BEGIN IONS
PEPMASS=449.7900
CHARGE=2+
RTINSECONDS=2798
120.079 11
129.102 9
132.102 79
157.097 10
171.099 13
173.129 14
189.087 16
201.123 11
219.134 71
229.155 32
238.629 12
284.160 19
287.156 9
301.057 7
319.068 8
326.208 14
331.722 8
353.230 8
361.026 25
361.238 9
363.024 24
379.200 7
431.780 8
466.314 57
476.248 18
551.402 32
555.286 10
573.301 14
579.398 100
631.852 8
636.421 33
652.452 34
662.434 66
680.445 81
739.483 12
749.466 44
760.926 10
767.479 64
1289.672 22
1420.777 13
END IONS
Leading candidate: RPVLLTSL, 0.99
Chemical formula: C41H75N11O11 | Calculated mass: 897.5648 Da | Error: +0.8 ppm | Intensity explained: 66% | Bonds covered: 5 of 7 | Taxon: Homo sapiens | Neutral mass: 897.565 Da | Stretches of unproven order: R1-V3
Assignments: b5 (579.398) | b6 (680.445) | y1 (132.102) | y2 (219.134) | b6-H2O (662.434) | b7 (767.479) | b4 (466.314) | b7-H2O (749.466) | a6 (652.452) | a5 (551.402) | int TS (189.087) | a7 (739.483) | y2-H2O (201.123) | b3 (353.230) | b6-H2O 2+ (331.722)

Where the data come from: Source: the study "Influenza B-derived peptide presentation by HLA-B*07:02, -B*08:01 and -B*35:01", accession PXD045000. This sample is of Homo sapiens origin. Note that the peptides were measured with no protease digestion. Instrument = Q Exactive.